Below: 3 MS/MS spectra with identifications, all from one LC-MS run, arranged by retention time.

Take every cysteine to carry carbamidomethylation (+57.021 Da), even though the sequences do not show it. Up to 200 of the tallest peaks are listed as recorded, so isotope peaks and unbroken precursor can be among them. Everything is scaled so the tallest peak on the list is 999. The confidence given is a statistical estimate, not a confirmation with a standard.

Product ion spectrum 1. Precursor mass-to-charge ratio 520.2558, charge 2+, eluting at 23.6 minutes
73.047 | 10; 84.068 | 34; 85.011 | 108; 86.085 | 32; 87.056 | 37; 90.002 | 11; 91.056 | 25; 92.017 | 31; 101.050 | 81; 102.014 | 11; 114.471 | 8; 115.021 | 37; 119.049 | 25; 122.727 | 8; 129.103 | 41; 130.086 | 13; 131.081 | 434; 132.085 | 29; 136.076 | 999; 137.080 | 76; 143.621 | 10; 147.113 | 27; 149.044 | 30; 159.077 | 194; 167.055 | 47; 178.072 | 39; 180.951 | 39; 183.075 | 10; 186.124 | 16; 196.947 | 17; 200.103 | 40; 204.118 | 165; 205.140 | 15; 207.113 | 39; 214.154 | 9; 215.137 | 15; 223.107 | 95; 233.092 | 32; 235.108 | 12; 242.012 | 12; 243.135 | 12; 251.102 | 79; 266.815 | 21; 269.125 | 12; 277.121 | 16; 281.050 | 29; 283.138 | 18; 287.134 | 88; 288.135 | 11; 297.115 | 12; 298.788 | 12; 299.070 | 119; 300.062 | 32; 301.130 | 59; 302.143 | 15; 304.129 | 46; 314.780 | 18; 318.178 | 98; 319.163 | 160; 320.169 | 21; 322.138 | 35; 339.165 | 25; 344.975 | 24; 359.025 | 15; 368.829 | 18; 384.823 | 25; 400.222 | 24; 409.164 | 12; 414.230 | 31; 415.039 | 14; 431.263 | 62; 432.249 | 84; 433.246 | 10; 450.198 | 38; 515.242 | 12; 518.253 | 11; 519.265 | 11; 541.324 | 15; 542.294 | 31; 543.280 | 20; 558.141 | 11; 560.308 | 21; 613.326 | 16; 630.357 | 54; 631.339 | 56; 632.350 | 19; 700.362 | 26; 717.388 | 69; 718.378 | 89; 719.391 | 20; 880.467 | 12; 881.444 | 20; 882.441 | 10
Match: SAYSAQIN(deam)GK 95%
Elemental formula: C44H70N12O17; Calculated mass: 1038.4982 Da; Error: -1.1 ppm; Explained intensity: 61%
Fragment assignments: 147.113 (y(1)), 319.163 (y(3)), 432.249 (y(4)), 560.308 (y(5)), 631.339 (y(6)), 718.378 (y(7)), 881.444 (y(8)), 159.077 (b(2)), 322.138 (b(3)), 409.164 (b(4)), 129.103 (y(1)-H2O), 130.086 (y(1)-NH3), 186.124 (y(2)-H2O), 543.280 (y(5)-NH3), 700.362 (y(7)-H2O), 304.129 (b(3)-H2O), 131.081 (a(2)), 200.103 (internal AQ), 207.113 (internal AY-CO), 223.107 (internal YS-CO), 233.092 (internal YS-H2O), 235.108 (internal AY), 251.102 (internal YS), 269.125 (internal SAQ-H2O), 287.134 (internal SAQ), 400.222 (internal SAQI), 450.198 (internal YSAQ), 136.076 (Imm-Y), 132.085 (a(2) M+1), 137.080 (Imm-Y M+1), 288.135 (internal SAQ M+1), 320.169 (y(3) M+1), 882.441 (y(8) M+1)

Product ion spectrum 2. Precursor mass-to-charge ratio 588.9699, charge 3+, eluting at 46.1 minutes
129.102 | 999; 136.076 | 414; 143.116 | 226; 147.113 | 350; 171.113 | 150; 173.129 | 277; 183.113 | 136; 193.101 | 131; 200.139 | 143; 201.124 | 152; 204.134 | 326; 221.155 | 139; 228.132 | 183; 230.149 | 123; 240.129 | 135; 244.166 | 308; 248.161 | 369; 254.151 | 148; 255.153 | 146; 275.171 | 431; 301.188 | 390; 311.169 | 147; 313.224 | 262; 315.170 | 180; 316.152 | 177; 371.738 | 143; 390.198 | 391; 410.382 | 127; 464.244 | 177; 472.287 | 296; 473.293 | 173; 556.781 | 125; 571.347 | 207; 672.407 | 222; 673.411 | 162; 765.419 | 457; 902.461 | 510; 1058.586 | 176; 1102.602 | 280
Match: KAN(deam)GYQSIHTTVYGPK 85%
Elemental formula: C79H121N21O25; Calculated mass: 1763.8842 Da; Error: +2.0 ppm; Explained intensity: 44%
Fragment assignments: 147.113 (y(1)), 244.166 (y(2)), 301.188 (y(3)), 464.244 (y(4)), 765.419 (y(7)), 902.461 (y(8)), 1102.602 (y(10)), 200.139 (b(2)), 315.170 (b(3)), 129.102 (y(1)-H2O), 183.113 (b(2)-NH3), 136.076 (Imm-Y)

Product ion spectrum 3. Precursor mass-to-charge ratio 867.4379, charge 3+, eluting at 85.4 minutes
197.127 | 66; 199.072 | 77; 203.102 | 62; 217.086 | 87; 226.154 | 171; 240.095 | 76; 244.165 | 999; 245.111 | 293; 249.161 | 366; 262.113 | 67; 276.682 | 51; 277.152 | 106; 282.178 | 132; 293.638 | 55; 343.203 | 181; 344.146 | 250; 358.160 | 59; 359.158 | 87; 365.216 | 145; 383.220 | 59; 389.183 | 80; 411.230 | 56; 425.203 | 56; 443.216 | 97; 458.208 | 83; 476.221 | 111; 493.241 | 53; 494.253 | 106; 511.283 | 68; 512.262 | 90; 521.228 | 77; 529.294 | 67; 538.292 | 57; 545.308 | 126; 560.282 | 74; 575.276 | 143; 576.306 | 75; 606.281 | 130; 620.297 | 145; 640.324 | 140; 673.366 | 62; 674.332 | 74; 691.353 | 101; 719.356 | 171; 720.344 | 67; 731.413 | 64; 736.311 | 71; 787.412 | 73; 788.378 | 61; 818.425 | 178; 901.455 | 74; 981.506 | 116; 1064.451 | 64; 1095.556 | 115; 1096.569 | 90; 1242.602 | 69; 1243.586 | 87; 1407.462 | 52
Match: YLN(deam)EVVPALTEQFNYSSVMAVPK 85%
Elemental formula: C119H182N26O37S; Calculated mass: 2599.2880 Da; Error: +1.5 ppm; Explained intensity: 47%
Fragment assignments: 244.165 (y(2)), 545.308 (y(5)), 731.413 (y(7)), 981.506 (y(9)), 1095.556 (y(10)), 1242.602 (y(11)), 277.152 (b(2)), 521.228 (b(4)), 620.297 (b(5)), 719.356 (b(6)), 226.154 (y(2)-H2O), 249.161 (a(2)), 344.146 (internal N(deam)EV), 358.160 (internal LN(deam)E), 359.158 (internal TEQ), 389.183 (internal SVMA), 443.216 (internal N(deam)EVV), 1096.569 (y(10) M+1)

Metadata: Material from Streptococcus pneumoniae TIGR4 was analysed. The study checks for ribosomal protein bL27 and its N-terminal processing in purified 70S ribosomes of Streptococcus pneumoniae. Ribosomes from wild-type TIGR4 are compared with those from a TIGR4 mutant lacking the Prp protease, one run each. Digestion of the proteins employed trypsin. What were the spectra measured on? Q Exactive HF.